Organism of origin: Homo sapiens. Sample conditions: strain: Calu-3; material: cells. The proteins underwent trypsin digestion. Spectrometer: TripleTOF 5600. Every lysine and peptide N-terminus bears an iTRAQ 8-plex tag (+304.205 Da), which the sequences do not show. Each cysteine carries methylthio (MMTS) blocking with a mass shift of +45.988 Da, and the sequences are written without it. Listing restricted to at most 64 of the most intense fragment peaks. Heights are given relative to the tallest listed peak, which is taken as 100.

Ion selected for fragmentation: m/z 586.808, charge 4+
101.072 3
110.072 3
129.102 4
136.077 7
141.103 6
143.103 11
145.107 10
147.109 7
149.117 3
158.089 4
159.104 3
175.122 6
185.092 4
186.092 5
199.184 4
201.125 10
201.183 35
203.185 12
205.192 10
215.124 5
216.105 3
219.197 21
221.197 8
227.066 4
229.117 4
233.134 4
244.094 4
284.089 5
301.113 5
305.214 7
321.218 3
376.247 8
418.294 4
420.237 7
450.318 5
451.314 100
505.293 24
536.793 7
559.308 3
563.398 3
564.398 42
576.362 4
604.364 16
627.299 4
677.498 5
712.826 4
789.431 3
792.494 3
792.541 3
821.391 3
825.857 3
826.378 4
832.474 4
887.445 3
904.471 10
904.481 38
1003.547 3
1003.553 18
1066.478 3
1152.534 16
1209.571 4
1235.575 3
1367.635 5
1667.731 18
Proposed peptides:
1. DRVNDVCTNGQDLIK (99%)
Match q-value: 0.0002 | From protein: Spectrin alpha chain, non-erythrocytic 1 (SPTAN1, Q13813) | Protein positions: 1924-1938 | Organism: Homo sapiens | Precursor neutral mass: 2343.203 Da | Order taken from the database: R2-D5, Q11-D12
Fragment ions: y1 = 451.314; y2 = 564.398; b5 = 904.481; b12 = 1667.731; b7 = 1152.534; b1 = 420.237; tag ion = 305.214; internal-GQD = 301.113; b9 = 1367.635; internal-DL = 229.117; b10^2+ = 712.826; b8^2+ = 627.299; b6 = 1003.547; b5-17 = 887.445; Q immonium = 101.072; b2-17 = 559.308; b12-17^2+ = 825.857; b8-18 = 1235.575